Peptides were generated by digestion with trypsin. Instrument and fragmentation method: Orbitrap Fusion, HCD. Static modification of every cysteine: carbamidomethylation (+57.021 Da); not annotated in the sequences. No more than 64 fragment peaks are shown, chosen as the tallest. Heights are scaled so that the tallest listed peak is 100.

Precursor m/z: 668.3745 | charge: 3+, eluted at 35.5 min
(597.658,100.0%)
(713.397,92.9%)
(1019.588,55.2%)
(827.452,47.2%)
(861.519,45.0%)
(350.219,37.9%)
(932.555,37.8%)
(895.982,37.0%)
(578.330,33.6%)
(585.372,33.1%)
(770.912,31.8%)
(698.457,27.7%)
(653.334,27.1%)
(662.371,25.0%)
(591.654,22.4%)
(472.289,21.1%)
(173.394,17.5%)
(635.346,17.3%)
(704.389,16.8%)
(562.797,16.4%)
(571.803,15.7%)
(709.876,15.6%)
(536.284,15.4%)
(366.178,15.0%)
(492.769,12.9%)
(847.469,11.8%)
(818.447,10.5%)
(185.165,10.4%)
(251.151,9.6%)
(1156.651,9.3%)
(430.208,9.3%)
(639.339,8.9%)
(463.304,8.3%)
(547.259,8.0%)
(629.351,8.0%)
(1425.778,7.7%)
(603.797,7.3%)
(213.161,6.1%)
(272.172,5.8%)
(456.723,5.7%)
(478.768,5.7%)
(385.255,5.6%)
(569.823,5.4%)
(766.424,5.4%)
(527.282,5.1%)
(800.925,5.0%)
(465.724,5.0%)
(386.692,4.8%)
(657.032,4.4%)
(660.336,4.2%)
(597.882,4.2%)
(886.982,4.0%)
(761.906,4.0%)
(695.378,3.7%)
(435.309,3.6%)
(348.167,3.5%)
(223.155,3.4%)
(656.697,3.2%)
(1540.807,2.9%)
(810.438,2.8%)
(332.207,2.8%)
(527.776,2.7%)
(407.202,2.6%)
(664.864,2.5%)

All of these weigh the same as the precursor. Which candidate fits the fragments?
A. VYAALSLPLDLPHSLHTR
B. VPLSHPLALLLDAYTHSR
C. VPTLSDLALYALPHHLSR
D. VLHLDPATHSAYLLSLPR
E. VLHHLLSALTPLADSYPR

It's D: VLHLDPATHSAYLLSLPR. Matched ions (b and y): 2 for A, 1 for B, 0 for C, 28 for D and 5 for E.

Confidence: very high, 99%
Explained peaks: 597.658: y(16)^3; 713.397: y(13)^2; 1019.588: y(9); 827.452: y(15)^2; 861.519: y(7); 350.219: b(3); 932.555: y(8); 895.982: y(16)^2; 578.330: b(5); 585.372: y(5); 770.912: y(14)^2; 698.457: y(6); 653.334: b(12)^2; 662.371: prec-H2O^3; 472.289: y(4); 704.389: y(13)-H2O^2; 562.797: b(11)-H2O^2; 571.803: b(11)^2; 709.876: b(13)^2; 536.284: b(10)^2; 366.178: internal HLD; 492.769: b(9)^2; 847.469: b(8); 818.447: y(15)-H2O^2; 185.165: a(2); 251.151: internal LH; 1156.651: y(10); 463.304: b(4); 629.351: y(11)^2; 1425.778: y(13); 213.161: b(2); 272.172: y(2); 385.255: y(3); 569.823: y(10)-H2O^2; 766.424: b(14)^2; 527.282: b(10)-H2O^2; 800.925: b(15)-H2O^2; 886.982: y(16)-H2O^2; 761.906: y(14)-H2O^2; 435.309: a(4); 223.155: internal LH-CO; 1540.807: y(14); 332.207: b(3)-H2O; 407.202: internal PATH; 664.864: y(12)^2